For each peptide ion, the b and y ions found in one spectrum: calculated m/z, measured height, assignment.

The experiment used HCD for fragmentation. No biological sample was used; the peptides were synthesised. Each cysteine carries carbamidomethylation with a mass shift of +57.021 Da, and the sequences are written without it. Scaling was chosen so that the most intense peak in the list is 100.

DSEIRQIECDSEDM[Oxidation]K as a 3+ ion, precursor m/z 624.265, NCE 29
147.113 : 12 = y1
203.066 : 46 = b2
294.148 : 61 = y2
313.129 : 2 = y5 2+
332.109 : 41 = b3
365.180 : 25 = b6 2+
409.175 : 22 = y3
421.722 : 4 = b7 2+
445.193 : 2 = b4
450.657 : 26 = y7 2+
486.243 : 4 = b8 2+
538.218 : 19 = y4
601.294 : 27 = b5
625.250 : 60 = y5
713.800 : 64 = y11 2+
729.353 : 100 = b6
740.277 : 59 = y6
770.343 : 71 = y12 2+
834.864 : 82 = y13 2+
842.437 : 59 = b7
878.380 : 3 = y14 2+
900.307 : 94 = y7
971.479 : 57 = b8
1029.350 : 43 = y8
1131.510 : 7 = b9
1142.434 : 3 = y9
1246.537 : 7 = b10

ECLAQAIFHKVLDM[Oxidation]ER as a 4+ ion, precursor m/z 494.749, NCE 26
175.119 : 2 = y1
290.081 : 10 = b2
304.162 : 1 = y2
348.515 : 1 = y8 3+
389.692 : 1 = y6 2+
397.538 : 7 = y9 3+
403.165 : 3 = b3
435.232 : 7 = y10 3+
451.197 : 11 = y3
453.739 : 9 = y7 2+
458.911 : 21 = y11 3+
474.202 : 4 = b4
501.598 : 22 = y12 3+
522.269 : 26 = y8 2+
525.277 : 92 = y13 3+
562.971 : 72 = y14 3+
566.224 : 11 = y4
595.803 : 62 = y9 2+
602.260 : 4 = b5
616.315 : 7 = y15 3+
652.345 : 33 = y10 2+
673.297 : 10 = b6
679.308 : 15 = y5
687.864 : 100 = y11 2+
751.893 : 38 = y12 2+
778.376 : 14 = y6
787.411 : 28 = y13 2+
906.471 : 9 = y7
1043.530 : 1 = y8
1190.599 : 1 = y9

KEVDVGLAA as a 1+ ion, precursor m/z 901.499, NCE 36
161.092 : 16 = y2
258.145 : 57 = b2
357.213 : 100 = b3
472.240 : 96 = b4
571.309 : 32 = b5
628.330 : 24 = b6
741.414 : 19 = b7
812.451 : 14 = b8

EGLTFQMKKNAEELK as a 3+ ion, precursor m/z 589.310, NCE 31
147.113 : 35 = y1
187.071 : 15 = b2
260.197 : 39 = y2
300.155 : 6 = b3
389.239 : 6 = y3
401.203 : 1 = b4
416.232 : 8 = y7 2+
480.280 : 8 = y8 2+
518.282 : 4 = y4
545.800 : 20 = y9 2+
589.305 : 100 = b10 2+
589.319 : 100 = y5
609.829 : 28 = y10 2+
683.363 : 82 = y11 2+
689.345 : 4 = b12 2+
703.362 : 18 = y6
733.887 : 79 = y12 2+
753.867 : 2 = b13 2+
790.429 : 11 = y13 2+
810.409 : 9 = b14 2+
818.940 : 15 = y14 2+
831.457 : 12 = y7
1090.593 : 6 = y9

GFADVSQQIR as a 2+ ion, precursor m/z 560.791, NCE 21
175.119 : 19 = y1
205.097 : 46 = b2
276.134 : 25 = b3
288.203 : 11 = y2
365.714 : 5 = y6 2+
391.161 : 25 = b4
416.262 : 13 = y3
423.227 : 2 = y7 2+
458.746 : 31 = y8 2+
490.230 : 40 = b5
532.280 : 5 = y9 2+
544.320 : 19 = y4
577.262 : 6 = b6
631.352 : 100 = y5
705.320 : 3 = b7
730.421 : 32 = y6
833.379 : 4 = b8
845.448 : 49 = y7
916.485 : 45 = y8
946.463 : 8 = b9